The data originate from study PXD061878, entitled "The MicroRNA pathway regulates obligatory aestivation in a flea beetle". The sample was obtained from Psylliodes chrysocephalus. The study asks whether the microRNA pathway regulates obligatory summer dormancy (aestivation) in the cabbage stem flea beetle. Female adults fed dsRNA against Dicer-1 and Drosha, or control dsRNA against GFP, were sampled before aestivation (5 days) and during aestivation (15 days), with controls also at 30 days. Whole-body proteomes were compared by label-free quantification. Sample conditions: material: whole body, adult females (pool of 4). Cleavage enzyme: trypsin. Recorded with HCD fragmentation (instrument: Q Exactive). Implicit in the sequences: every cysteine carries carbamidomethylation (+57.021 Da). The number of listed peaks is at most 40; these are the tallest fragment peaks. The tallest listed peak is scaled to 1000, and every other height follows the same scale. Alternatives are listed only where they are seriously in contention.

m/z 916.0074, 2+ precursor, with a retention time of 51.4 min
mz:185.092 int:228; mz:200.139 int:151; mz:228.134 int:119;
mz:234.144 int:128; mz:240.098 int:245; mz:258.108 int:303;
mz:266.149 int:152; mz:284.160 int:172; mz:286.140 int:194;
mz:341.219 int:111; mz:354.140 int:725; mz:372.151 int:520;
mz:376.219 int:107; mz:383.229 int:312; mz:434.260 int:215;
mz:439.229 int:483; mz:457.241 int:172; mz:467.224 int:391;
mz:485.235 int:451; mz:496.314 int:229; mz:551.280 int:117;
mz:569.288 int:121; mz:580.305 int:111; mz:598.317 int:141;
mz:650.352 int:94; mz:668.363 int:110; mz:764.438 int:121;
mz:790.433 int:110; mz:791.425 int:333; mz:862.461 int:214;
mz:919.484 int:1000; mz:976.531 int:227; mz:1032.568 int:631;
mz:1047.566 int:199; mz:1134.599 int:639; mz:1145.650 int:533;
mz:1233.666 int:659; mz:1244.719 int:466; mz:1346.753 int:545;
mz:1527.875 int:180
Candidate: TTTPSVVIIGAGTSGLSAAK [good, 90%]
Formula: C79H139N21O28
Calculated monoisotopic mass: 1830.0098 Da
Mass error: -5.2 ppm
Intensity explained: 44%
Bond coverage: 8 of 19
Protein: Amine oxidase (PSYICH_LOCUS12640, A0A9P0GFJ3)
Residues: 20-39
Protein's organism: Psylliodes chrysocephalus
Ion assignments: 376.219 y4; 791.425 y9; 862.461 y10 +A; 919.484 y11 +G; 1032.568 y12 +I; 1145.650 y13 +I; 1244.719 y14 +V; 1527.875 y17 +PSV; 764.438 y17^2; 200.139 y2-H2O; 185.092 b2-H2O; 286.140 b3-H2O; 569.288 b6-H2O; 668.363 b7-H2O; 266.149 int(PSV-H2O); 284.160 int(PSV); 383.229 int(PSVV); 496.314 int(PSVVI)